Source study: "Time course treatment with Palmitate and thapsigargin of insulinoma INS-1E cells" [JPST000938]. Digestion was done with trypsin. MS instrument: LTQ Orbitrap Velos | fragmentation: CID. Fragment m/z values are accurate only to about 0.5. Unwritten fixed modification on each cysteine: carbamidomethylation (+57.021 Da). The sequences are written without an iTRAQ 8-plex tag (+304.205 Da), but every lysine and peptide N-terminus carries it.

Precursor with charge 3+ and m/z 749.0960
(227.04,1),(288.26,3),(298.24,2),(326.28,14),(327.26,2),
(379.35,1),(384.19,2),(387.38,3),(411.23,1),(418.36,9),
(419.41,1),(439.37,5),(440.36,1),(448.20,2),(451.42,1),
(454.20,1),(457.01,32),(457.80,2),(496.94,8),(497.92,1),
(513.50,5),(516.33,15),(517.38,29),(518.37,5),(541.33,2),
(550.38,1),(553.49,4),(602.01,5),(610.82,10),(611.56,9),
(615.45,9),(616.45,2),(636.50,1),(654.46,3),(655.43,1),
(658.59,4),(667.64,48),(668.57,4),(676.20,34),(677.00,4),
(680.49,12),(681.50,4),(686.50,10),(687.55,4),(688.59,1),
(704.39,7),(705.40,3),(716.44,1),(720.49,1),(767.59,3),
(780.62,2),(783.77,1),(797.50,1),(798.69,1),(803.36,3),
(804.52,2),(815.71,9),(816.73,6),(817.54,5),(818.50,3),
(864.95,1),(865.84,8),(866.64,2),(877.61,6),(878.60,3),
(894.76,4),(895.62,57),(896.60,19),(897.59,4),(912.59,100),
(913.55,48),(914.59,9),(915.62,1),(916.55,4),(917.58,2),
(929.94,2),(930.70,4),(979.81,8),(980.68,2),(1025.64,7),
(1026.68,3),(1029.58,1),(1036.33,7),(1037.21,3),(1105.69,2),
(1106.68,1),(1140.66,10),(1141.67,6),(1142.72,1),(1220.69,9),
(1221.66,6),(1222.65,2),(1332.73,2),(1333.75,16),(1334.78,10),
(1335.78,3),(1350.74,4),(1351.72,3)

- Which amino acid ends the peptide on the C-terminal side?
  The residue is arginine (R).

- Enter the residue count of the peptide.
  A total of 17 residues.

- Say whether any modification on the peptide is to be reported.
  Modifications to report: none.

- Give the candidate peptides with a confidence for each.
  LVYSQPLDLPEAVEVIR - confident, 99%

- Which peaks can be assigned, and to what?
  y2 288.26, y3 387.38, b1 418.36, b1+i 419.41, y8^2 457.01, b6^2 496.94, y9^2 513.50, y4 516.33, b2 517.38, b2+i 518.37, b8-18^2 602.01, b8^2 610.82, y5 615.45, y5+i 616.45, b9^2 667.64, y12^2 676.20, b3 680.49, b3+i 681.50, y6 686.50, y6+i 687.55, b4 767.59, y7 or b12^2 815.71, b13^2 865.84, b5-18 877.61, b5 895.62, b5+i 896.60, y8 912.59, y8+i 913.55, b15^2 979.81, y9 1025.64, y9+i 1026.68, b16^2 1036.33, b7 1105.69, b7+i 1106.68, y10 1140.66, y10+i 1141.67, b8 1220.69, b8+i 1221.66, b9 or y12-17 1333.75, y12 1350.74, y12+i 1351.72

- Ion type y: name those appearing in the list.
  y2, y3, y4, y5, y6, y8, y9, y10 and y12.